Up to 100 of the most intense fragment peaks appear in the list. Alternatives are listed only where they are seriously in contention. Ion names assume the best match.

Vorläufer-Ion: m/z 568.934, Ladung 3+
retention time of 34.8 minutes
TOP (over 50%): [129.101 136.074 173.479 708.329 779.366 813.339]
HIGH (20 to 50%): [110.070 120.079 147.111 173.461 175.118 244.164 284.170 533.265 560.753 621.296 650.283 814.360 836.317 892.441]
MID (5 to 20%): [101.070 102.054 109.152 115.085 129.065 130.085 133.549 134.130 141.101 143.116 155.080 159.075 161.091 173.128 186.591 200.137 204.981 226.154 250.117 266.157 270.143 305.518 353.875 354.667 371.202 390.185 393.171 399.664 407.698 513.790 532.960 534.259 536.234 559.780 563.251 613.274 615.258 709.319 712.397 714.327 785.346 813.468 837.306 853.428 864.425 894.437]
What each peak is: 102.05 Imm-E, 110.07 Imm-H, 129.10 y1-H2O, 130.09 y1-NH3, 136.07 Imm-Y, 147.11 y1, 159.08 int. AS, 250.12 a2, 284.17 y2, 354.67 y6^2+, 371.20 y3, 390.19 y7^2+, 534.26 y4, 536.23 int. YKDE, 563.25 prec-NH3^3+, 621.30 y5, 650.28 b5, 708.33 y6, 714.33 y12^2+, 779.37 y7, 785.35 a6, 813.34 b6, 892.44 y8
Candidate: NYKDEYIASSYSHK
Reliability: firm
Runners-up: none in contention
Calculated monoisotopic mass: 1703.7791 Da
Intensity explained: 52%
Bonds covered: 10 of 13
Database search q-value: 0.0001
Order not fixed by the main ion series: N1-Y2, K3-E5

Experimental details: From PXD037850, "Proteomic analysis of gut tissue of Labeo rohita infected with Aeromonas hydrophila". This one is from Labeo rohita. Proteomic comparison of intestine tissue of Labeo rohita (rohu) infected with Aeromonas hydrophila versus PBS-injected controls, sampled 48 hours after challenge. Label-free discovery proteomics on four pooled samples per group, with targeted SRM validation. Recorded for this sample: material: intestine tissue; treatment: vehicle (PBS injection); time: 48 hours post infection. Proteins were cut into peptides with trypsin. Run on Orbitrap Fusion, fragmented with HCD.